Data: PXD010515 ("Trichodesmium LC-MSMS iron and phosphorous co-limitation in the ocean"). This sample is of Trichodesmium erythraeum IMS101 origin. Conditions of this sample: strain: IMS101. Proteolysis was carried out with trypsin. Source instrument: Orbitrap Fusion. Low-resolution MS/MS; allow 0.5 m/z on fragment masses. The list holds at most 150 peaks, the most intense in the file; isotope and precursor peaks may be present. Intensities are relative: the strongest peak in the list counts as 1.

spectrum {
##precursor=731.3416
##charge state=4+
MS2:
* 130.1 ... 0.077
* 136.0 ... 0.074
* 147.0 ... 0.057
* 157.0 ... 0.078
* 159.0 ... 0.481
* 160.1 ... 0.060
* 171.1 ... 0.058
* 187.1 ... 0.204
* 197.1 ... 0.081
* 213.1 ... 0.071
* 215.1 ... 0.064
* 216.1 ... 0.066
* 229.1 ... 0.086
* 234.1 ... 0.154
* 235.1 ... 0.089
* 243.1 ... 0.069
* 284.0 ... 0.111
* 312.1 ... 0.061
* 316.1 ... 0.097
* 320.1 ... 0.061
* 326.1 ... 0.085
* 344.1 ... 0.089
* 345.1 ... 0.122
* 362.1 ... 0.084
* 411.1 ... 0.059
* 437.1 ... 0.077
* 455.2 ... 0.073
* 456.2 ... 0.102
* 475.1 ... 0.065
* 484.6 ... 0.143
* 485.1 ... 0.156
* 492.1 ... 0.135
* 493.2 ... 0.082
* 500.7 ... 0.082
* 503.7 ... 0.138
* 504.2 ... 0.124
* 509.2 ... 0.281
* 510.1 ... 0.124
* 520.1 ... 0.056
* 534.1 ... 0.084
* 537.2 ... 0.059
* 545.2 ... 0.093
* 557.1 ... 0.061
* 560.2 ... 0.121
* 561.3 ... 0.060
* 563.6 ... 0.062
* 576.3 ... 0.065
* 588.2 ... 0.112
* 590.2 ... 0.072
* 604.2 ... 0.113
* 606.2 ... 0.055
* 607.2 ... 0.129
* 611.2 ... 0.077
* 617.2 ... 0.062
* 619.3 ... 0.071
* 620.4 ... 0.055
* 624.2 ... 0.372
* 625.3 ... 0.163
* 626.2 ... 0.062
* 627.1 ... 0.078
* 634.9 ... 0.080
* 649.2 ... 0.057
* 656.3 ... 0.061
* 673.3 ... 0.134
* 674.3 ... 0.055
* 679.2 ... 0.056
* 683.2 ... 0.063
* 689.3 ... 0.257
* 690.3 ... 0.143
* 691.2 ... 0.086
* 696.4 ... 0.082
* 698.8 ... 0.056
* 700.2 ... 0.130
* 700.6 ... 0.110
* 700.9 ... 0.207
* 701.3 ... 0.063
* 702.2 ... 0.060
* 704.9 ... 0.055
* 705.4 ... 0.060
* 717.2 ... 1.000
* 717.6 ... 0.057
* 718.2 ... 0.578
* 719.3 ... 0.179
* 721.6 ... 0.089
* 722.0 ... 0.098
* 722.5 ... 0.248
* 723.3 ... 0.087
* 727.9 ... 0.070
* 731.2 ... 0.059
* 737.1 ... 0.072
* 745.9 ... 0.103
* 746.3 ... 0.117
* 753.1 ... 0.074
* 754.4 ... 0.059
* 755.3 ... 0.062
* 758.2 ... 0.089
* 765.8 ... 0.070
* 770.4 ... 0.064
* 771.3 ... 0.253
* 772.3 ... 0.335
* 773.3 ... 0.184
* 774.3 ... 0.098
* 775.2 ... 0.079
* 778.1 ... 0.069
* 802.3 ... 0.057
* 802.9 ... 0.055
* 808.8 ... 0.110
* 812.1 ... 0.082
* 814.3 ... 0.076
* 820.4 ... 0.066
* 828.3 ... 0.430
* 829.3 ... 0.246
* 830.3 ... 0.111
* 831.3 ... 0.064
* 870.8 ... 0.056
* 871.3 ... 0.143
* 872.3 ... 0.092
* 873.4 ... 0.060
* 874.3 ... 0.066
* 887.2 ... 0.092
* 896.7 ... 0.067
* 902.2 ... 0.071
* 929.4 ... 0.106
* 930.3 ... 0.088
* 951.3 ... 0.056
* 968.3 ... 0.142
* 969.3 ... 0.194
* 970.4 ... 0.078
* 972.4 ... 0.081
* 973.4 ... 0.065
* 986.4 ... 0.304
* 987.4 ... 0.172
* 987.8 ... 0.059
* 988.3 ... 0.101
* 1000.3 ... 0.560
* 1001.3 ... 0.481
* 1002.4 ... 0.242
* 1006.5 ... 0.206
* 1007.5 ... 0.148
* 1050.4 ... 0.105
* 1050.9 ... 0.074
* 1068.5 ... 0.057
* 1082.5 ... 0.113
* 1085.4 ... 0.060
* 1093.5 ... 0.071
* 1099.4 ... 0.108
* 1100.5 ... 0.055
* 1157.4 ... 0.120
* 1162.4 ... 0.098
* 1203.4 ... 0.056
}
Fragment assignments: [(136.0, "imm(Y)"), (147.0, "y1"), (159.0, "imm(W)"), (520.1, "b4"), (696.4, "y6-H2O"), (717.2, "b12(2+)"), (745.9, "y13(2+)"), (828.3, "y7"), (829.3, "y7 M+1"), (929.4, "y8"), (1000.3, "y9")]
Suggested sequence: AMWMMLQQEAPDDYVIATNETHSIK
Confidence in the match: 90%
Molecular formula: C127H196N32O41S3
Error: -0.9 ppm
Backbone bonds with an ion: 6 of 24
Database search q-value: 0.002
Species: Trichodesmium erythraeum
Precursor neutral mass: 2921.337 Da